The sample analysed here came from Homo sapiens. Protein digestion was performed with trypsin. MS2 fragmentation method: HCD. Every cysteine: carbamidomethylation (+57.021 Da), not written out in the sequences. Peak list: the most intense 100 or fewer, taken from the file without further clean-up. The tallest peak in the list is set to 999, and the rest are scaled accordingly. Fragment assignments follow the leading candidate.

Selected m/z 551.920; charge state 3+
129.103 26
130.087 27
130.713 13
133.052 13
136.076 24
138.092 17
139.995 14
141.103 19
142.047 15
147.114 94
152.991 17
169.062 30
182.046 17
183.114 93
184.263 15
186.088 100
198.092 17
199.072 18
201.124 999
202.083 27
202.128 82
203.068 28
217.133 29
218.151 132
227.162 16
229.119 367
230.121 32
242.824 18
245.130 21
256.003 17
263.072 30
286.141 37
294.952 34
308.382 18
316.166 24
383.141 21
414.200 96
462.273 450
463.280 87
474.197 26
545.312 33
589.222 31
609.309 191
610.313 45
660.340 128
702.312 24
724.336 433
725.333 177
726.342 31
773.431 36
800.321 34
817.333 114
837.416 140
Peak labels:
ion	m/z
y1 +K	147.114
y2 +A	218.151
y3^2 +F	183.114
y4 +P	462.273
y5 +M[Oxidation]	609.309
y6 +D	724.336
y7 +L	837.416
b2 +DL	229.119
b3 +G	286.141
b4 +Q	414.200
b7 +SNS	702.312
b8 +D	817.333
y1-H2O	129.103
y1-NH3	130.087
y5-CH4SO	545.312
y6-CH4SO	660.340
a2	201.124
internal GQ	186.088
internal SN	202.083
internal SD	203.068
internal PF-CO	217.133
internal PF	245.130
internal DM[Oxidation]	263.072
internal PFA	316.166
a2+i	202.128
b2+i	230.121
y4+i	463.280
y5+i	610.313
y6+i	725.333
y6+2i	726.342
Candidates:
#1 DLGQSNSDLDM[Oxidation]PFAK (0.99)
Modifications: oxidation on M11
Formula: C69H108N18O27S
Explained intensity: 89%
From protein: Liprin-beta-1 (PPFIBP1, Q86W92)
Location: 632-646
Precursor neutral mass: 1652.738 Da
Order not shown by the fragments: D1-L2, S5-S7